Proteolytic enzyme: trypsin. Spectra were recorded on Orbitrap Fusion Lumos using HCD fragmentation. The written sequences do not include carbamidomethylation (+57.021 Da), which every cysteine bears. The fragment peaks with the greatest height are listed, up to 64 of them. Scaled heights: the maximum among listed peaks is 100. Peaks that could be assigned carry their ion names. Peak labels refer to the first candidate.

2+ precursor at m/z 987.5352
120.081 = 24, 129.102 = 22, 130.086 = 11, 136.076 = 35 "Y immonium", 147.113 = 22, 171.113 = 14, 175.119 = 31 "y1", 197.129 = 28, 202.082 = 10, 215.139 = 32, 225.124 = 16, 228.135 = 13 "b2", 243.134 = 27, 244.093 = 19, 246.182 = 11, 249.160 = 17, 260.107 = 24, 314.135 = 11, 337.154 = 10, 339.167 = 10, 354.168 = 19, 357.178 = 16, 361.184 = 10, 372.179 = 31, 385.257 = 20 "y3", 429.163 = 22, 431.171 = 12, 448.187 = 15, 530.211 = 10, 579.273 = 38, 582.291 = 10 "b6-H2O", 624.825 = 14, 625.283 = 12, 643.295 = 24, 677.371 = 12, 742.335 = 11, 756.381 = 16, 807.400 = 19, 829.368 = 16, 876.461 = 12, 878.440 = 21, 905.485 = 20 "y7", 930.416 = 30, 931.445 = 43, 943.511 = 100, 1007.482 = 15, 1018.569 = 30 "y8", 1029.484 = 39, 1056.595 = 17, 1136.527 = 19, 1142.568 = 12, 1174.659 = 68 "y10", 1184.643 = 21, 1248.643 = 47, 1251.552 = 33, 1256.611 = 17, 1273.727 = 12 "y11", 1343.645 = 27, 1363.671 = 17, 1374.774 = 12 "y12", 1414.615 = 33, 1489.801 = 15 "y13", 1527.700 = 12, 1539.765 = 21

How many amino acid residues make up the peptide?
Length: 18 residues.

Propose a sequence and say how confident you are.
  INSGIDTVGVLTQYQPLR - 0.99